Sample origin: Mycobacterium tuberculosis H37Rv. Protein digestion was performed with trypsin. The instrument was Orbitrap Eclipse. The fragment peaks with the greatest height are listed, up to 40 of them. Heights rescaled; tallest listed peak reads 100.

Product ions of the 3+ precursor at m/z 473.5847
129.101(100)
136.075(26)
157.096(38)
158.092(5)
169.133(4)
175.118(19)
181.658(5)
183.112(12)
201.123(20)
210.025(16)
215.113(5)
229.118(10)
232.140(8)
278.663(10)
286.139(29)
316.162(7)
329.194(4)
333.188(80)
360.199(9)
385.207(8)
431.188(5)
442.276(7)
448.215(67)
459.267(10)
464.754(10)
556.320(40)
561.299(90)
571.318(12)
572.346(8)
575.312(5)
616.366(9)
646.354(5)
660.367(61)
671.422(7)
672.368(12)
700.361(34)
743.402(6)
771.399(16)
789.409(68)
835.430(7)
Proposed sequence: RTAIEEYPVQGR
ID confidence: near certain, 99%
PTMs: none | Molecular formula: C61H99N19O20 | Theoretical neutral mass: 1417.7314 Da | Mass error: +0.6 ppm | Bonds covered: 9 of 11 | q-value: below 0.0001 | Measured neutral mass: 1417.732 Da | Order taken from the database: R1-A3
Explained peaks:
mz,ion
136.075,immonium Y
158.092,y1-NH3
175.118,y1
215.113,y2-NH3
232.140,y2
278.663,y5++
329.194,b3
360.199,y3
442.276,b4
459.267,y4
556.320,y5
571.318,b5
672.368,a6
700.361,b6
Probable second peptide in the scan: GVEVIDTGR (2+, m/z 473.25): b2 157.096, b3 286.139, y3 333.188, b4 385.207, y4 448.215, y5 561.299, y6 660.367, y7 789.409